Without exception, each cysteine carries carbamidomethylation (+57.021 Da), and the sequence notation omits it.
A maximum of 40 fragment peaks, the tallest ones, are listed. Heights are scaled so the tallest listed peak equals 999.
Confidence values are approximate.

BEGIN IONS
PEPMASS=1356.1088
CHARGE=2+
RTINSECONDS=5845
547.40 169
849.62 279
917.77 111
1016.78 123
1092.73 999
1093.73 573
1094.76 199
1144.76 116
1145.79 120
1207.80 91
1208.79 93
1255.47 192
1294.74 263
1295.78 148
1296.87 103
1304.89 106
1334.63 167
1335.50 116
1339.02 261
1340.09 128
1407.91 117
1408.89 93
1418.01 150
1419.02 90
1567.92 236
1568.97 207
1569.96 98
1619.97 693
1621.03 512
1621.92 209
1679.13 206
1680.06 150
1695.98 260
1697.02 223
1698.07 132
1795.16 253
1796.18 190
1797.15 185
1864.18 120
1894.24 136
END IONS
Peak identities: 547.40: y4, 849.62: y7, 1092.73: y9, 1207.80: y10, 1294.74: y11, 1407.91: y12, 1567.92: y13, 1695.98: y14, 1795.16: y15, 1894.24: y16, 1255.47: y22 2+, 917.77: b9, 1016.78: b10, 1144.76: b11, 1304.89: b12, 1418.01: b13, 1619.97: b15, 1093.73: y9 isotope, 1295.78: y11 isotope, 1408.89: y12 isotope, 1419.02: b13 isotope, 1568.97: y13 isotope, 1621.03: b15 isotope, 1697.02: y14 isotope, 1796.18: y15 isotope
Peptide: TTGGKDEEVVQCLSDGWSSQPTCR(+14.02)
Assignment confidence: 35%
Lower-ranked matches: none in contention

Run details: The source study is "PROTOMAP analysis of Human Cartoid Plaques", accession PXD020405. The material is from Homo sapiens. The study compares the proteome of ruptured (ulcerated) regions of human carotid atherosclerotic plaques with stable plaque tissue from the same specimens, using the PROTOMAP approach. The sample: material: carotid atherosclerotic plaque tissue; clinical group: carotid atherosclerosis; method: SDS-PAGE in-gel tryptic digest, label-free LC-MS/MS; fraction: gel band 6. Proteolysis: trypsin. Fragmentation = CID. Fragment masses are of low resolution, good to about 0.5 m/z.